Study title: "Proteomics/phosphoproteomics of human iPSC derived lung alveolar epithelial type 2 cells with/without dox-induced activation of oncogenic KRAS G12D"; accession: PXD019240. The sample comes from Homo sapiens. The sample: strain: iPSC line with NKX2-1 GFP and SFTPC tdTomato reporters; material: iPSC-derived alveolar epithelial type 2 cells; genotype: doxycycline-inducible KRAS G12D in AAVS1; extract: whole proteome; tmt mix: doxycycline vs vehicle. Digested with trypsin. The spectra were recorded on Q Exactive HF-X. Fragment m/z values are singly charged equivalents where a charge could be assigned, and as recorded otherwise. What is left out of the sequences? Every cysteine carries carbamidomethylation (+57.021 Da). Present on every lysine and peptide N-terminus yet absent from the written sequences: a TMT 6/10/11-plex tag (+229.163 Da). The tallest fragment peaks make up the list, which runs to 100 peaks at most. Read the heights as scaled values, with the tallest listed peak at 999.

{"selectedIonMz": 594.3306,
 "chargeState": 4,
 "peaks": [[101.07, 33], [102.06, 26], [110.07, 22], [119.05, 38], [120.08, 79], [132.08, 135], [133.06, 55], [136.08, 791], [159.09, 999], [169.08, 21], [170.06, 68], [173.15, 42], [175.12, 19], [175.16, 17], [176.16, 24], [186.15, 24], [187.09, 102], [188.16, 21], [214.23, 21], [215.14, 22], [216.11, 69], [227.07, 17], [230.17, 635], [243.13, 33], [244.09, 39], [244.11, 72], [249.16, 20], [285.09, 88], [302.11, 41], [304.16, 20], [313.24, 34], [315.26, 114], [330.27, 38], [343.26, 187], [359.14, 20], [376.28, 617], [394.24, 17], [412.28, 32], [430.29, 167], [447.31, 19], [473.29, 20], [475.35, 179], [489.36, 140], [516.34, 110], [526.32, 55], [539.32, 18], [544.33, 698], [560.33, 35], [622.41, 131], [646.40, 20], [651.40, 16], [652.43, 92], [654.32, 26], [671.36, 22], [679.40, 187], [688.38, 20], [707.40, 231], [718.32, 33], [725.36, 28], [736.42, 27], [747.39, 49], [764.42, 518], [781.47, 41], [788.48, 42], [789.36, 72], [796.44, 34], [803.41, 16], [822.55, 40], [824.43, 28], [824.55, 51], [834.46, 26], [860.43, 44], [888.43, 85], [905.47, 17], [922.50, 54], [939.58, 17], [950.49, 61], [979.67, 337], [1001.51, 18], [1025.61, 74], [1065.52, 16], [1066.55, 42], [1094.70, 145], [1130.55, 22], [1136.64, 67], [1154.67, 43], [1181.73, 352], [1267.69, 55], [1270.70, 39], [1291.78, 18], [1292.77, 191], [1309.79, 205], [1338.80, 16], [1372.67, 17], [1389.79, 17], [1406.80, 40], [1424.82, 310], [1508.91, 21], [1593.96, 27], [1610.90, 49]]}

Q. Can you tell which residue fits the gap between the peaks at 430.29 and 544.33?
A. The spacing of 114.04 matches asparagine (N), whose residue mass is 114.04.

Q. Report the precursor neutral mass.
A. (m/z − 1.00728) × 4 = 2373.293 Da.

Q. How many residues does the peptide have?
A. Peptide length = 14 residues.

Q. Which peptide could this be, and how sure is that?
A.
* ISNYGWDQSDKFVK | 99%

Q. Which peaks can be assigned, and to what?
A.
imm. Q	101.07
imm. F	120.08
imm. Y	136.08
imm. W	159.09
int GW-CO	216.11
cleaved tag	230.17
int DQ	244.09
int GW	244.11
int WD	302.11
a1	315.26
b1	343.26
int GWD	359.14
y1	376.28
b2-H2O	412.28
b2	430.29
int DK	473.29
y2	475.35
a3	516.34
b3-H2O	526.32
b3	544.33
int SDK	560.33
y3	622.41
y7-H2O++	646.40
a4	679.40
int QSDK	688.38
b4	707.40
a5	736.42
b5-NH3	747.39
b5	764.42
y10++	834.46
a6	922.50
b6	950.49
y4	979.67
b7	1065.52
y5	1094.70
y6	1181.73
y7-H2O	1291.78
y7-NH3	1292.77
y7	1309.79
y8-H2O	1406.80
y8	1424.82
y9	1610.90

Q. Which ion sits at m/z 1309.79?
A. m/z 1309.79 represents y7, namely the last 7 residues (QSDKFVK), charge 1+.

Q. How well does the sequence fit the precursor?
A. Calc. m/z 594.3307, error -0.2 ppm.